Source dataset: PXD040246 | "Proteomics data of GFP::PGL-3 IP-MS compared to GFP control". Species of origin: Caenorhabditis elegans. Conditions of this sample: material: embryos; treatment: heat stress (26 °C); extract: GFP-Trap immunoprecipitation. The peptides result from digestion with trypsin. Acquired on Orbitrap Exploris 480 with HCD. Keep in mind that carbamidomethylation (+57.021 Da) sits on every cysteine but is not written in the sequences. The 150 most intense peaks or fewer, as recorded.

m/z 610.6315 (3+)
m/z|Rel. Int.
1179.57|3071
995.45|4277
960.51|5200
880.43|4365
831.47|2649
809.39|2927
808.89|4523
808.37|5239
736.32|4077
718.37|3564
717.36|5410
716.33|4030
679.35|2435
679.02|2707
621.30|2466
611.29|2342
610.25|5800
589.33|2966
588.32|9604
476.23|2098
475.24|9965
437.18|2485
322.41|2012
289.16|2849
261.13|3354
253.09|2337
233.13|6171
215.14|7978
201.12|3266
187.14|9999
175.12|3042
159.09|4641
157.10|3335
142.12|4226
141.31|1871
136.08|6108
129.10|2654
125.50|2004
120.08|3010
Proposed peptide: ITPSHDALDYEIWNR (confidence 0.99)
Modifications: none | Calculated monoisotopic mass: 1828.8744 Da | Intensity explained: 59% | Source protein: valine--tRNA ligase (vars-1, Q23360) | Residues: 316-330 | Protein's organism: Caenorhabditis elegans | Measured neutral mass: 1828.873 Da
Annotated peaks: a2 at 187.14; y3 at 475.24; y4 at 588.32; b2 at 215.14; imm. Y at 136.08; y5 at 717.36; y13 2+ at 808.37; imm. W at 159.09; y6 at 880.43; y7 at 995.45; y11 2+ at 716.33; y5 isotope at 718.37; y9 at 1179.57; y1 at 175.12; y4 isotope at 589.33; y2 at 289.16; int PSHD at 437.18; int PSHDAL at 621.30; int HD at 253.09